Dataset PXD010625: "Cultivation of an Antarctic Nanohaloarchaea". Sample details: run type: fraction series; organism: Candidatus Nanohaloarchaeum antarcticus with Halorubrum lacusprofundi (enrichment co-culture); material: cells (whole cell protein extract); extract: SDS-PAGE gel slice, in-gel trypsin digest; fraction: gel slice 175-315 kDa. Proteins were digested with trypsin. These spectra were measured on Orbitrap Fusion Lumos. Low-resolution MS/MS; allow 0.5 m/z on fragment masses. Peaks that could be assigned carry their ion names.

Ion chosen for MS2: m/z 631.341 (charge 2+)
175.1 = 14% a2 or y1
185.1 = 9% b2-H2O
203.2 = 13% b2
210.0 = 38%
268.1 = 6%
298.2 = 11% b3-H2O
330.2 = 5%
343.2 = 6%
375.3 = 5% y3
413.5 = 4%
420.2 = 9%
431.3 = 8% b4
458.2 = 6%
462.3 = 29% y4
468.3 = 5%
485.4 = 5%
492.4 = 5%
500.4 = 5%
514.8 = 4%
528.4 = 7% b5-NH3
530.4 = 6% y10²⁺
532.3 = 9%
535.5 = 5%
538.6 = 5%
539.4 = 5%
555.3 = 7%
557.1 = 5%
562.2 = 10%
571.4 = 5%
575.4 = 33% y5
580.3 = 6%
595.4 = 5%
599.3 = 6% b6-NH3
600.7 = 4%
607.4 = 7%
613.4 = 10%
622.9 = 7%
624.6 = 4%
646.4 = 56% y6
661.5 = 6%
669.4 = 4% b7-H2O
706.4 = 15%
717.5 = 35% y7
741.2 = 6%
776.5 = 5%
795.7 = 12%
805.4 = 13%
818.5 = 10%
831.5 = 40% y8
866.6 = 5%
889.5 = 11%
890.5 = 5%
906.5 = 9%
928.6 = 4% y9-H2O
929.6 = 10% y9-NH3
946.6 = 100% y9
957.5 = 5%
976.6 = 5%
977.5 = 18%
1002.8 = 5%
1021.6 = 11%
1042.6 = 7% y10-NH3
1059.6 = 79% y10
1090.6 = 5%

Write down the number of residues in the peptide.
12 amino acid residues.

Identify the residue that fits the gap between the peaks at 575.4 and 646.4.
The spacing comes out at 71.0. That corresponds to alanine (A), residue mass 71.0.

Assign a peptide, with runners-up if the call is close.
TTLDNAALSLSR, almost certain, 99%

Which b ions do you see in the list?
b2 and b4.

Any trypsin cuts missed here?
No, none.

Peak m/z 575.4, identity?
That's y5 at m/z 575.4, in other words the last 5 residues (LSLSR), charge 1+.

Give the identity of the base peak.
The annotation at m/z 946.6 is y9, which stands for the last 9 residues (DNAALSLSR), charge 1+.